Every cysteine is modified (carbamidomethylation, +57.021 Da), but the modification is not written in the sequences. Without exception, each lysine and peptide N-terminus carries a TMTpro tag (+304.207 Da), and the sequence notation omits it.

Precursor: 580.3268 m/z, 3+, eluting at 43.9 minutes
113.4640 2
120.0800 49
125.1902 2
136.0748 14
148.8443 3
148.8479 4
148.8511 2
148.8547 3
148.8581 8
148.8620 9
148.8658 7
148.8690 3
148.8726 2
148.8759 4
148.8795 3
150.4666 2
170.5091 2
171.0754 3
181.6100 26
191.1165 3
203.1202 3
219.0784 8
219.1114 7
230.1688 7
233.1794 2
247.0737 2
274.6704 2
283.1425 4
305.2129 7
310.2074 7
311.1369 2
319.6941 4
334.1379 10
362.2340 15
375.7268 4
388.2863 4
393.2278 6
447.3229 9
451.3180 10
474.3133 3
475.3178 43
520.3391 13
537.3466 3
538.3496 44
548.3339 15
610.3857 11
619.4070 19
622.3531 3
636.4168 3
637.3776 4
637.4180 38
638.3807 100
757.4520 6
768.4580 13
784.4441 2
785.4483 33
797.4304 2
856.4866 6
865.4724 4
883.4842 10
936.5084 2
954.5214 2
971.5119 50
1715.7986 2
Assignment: GIYFADMVSK
How sure: 0.99
Close rivals: none
Modified residues: only the fixed ones
Elemental formula: C68[13C]14H129N13[15N]4O21S
Theoretical neutral mass: 1737.9621 Da
Bonds covered: 9 of 9
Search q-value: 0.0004
Precursor neutral mass: 1737.959 Da
What each peak is:
  120.0800 immonium F
  136.0748 immonium Y
  191.1165 int FA-28
  219.0784 int DM-28
  219.1114 int FA
  247.0737 int DM
  283.1425 int YF-28
  305.2129 whole tag
  310.2074 y3-18^2
  311.1369 int YF
  334.1379 int FAD
  362.2340 b1
  375.7268 y4-18^2
  447.3229 a2
  451.3180 y1
  475.3178 b2
  520.3391 y2-18
  538.3496 y2
  610.3857 a3
  619.4070 y3-18
  637.4180 y3
  638.3807 b3
  757.4520 a4
  768.4580 y4
  785.4483 b4
  856.4866 b5
  865.4724 y5-18
  883.4842 y5
  936.5084 y6-18
  954.5214 y6
  971.5119 b6

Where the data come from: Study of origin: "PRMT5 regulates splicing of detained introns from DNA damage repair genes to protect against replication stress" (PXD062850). Organism: Homo sapiens. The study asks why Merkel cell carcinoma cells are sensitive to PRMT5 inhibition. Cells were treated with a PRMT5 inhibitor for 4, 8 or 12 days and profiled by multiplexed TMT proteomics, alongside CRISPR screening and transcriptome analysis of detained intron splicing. Conditions of this sample: material: Merkel cell carcinoma cells. The sample was digested using trypsin. The instrument was Orbitrap Eclipse, and the fragmentation method was HCD.